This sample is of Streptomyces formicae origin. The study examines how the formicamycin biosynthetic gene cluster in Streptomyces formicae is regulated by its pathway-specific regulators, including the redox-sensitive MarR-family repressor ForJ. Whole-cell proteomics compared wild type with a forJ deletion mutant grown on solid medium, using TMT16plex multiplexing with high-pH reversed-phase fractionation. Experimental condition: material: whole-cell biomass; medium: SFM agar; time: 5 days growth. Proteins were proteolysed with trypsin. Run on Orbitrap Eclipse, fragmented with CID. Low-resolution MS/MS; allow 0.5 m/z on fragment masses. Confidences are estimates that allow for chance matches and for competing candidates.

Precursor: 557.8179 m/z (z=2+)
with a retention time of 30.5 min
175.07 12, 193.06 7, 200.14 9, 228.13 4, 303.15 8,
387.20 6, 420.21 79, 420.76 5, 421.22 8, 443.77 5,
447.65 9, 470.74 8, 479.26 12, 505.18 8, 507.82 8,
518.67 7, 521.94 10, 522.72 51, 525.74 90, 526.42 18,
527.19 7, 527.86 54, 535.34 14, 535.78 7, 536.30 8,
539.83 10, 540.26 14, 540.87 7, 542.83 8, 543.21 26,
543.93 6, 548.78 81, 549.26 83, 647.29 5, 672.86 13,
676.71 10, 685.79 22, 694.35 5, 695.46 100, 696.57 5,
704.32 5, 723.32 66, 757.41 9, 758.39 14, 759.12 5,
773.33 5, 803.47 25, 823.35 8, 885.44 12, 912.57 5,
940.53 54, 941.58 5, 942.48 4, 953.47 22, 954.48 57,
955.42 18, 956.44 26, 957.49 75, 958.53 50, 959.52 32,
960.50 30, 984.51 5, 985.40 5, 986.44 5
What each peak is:
175.07: y1
695.46: y6
420.21: b1
647.29: b3
704.32: b4
803.47: b5
940.53: b6
470.74: b6^2
912.57: a6
549.26: p-H2O^2
696.57: y6 M+1
941.58: b6 M+1
Peptide matches:
* (tmtpro)-DVQGVHR, probability 0.90
Modified residues: a TMTpro tag on the N-terminus | Molecular formula: C41[13C]7H80N14[15N]2O14 | Theoretical neutral mass: 1113.6215 Da | Precursor mass error: -0.3 ppm | Explained intensity: 28% | Bond coverage: 5 of 6 | Protein's organism: Streptomyces formicae | Neutral mass: 1113.621 Da | Order taken from the database: V2-Q3